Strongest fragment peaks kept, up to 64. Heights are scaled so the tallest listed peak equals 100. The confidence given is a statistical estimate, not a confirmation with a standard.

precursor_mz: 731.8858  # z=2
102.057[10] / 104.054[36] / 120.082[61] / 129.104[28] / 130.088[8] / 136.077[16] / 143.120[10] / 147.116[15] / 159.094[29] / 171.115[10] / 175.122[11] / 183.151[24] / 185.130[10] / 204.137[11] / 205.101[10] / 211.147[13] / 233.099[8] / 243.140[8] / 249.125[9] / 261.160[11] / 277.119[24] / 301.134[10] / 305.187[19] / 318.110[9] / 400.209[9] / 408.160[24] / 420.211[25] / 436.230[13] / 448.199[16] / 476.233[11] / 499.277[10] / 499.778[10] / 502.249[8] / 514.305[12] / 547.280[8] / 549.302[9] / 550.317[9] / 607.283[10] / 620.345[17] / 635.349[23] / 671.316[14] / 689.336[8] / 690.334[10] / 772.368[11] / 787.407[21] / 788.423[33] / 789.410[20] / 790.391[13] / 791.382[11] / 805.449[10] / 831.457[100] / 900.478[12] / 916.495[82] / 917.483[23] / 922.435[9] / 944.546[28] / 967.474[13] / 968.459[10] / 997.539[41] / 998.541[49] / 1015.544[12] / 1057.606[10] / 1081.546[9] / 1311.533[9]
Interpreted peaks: 147.12 is y1, 476.23 is y4, 607.28 is y5, 916.50 is y8, 1015.54 is y9, 205.10 is b2, 448.20 is b4, 547.28 is b5, 129.10 is y1-H2O, 130.09 is y1-NH3, 689.34 is y6-NH3, 997.54 is y9-H2O, 998.54 is y9-NH3, 499.28 is y9-H2O²⁺, 499.78 is y9-NH3²⁺, 301.13 is int GGW, 671.32 is int PLVMDD, 104.05 is imm. M, 120.08 is imm. F, 159.09 is imm. W
Proposed peptide: FGGWVPLVMDDVK
Confidence: 75%

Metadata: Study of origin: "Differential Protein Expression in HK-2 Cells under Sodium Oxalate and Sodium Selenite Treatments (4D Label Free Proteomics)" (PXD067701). The sample was sourced from Homo sapiens. Conditions of this sample: strain: HK-2; material: cells. Proteins were digested with trypsin. Mass spectrometer: Q Exactive. Fragmentation method: HCD.